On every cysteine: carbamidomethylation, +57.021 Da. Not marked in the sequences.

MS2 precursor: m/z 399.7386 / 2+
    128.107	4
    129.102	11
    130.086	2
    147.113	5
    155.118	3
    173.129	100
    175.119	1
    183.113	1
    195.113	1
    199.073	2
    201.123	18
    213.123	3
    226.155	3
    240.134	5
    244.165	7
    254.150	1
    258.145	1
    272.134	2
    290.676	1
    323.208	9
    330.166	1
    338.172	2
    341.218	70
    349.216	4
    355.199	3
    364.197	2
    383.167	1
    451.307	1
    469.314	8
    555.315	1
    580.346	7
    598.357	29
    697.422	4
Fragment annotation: y1-H2O at 129.102, y1-NH3 at 130.086, y1 at 147.113, a2 at 173.129, b2-H2O at 183.113, int. PP at 195.113, b2 at 201.123, y2-H2O at 226.155, int. EK-H2O at 240.134, y2 at 244.165, int. EK at 258.145, y5-H2O^2+ at 290.676, y3-H2O at 323.208, b3 at 330.166, y3 at 341.218, y6^2+ at 349.216, int. EKP at 355.199, y4 at 469.314, b5 at 555.315, y5-H2O at 580.346, y5 at 598.357, y6 at 697.422
Potential peptides:
1) TVEKPPK (confidence 0.99)
Molecular formula: C36H63N9O11; Precursor error: -2.6 ppm; Bonds covered: 6 of 6; Stretches of unproven order: none

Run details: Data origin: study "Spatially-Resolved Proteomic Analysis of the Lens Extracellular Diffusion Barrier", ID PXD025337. Organism(s): Bos taurus. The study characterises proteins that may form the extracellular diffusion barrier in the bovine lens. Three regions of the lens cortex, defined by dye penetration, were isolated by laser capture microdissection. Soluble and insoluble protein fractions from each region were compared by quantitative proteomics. Recorded for this sample: material: lens cortex (laser capture microdissected). Protease: trypsin. Instrument used: Q Exactive Plus. Fragmentation used: HCD.